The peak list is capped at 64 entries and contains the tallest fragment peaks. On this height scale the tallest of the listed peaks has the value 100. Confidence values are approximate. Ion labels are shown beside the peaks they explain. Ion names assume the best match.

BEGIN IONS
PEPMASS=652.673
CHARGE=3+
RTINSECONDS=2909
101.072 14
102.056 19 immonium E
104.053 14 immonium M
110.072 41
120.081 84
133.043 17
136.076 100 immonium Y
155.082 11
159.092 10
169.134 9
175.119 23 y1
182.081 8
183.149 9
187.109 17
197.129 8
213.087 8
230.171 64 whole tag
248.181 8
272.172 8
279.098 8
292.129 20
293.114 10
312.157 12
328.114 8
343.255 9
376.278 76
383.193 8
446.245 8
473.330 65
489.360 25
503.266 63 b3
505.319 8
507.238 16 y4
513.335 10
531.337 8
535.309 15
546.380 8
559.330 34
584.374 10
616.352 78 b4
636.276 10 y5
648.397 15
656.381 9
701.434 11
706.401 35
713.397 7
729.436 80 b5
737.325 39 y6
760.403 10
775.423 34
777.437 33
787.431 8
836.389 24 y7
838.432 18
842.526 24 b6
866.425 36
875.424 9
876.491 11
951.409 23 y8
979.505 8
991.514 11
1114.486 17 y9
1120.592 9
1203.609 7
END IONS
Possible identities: {"[+229.1629]-ASDLLLYDVTENSMR": 0.99}
Modified residues: a TMT 6/10/11-plex tag on the N-terminus | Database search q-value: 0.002 | Protein's organism: Homo sapiens | Neutral mass: 1954.997 Da | Peptide ends: one end was not made by the enzyme | Order not shown by the fragments: A1-D3, N12-M14

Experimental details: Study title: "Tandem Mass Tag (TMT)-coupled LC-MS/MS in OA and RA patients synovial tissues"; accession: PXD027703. The specimen is from Homo sapiens. Experimental condition: run type: fraction series; material: synovial tissue; mixed groups: rheumatoid arthritis pools and osteoarthritis pools; extract: high pH reversed-phase peptide fraction. enzyme=trypsin. MS/MS on Q Exactive, fragmentation by HCD.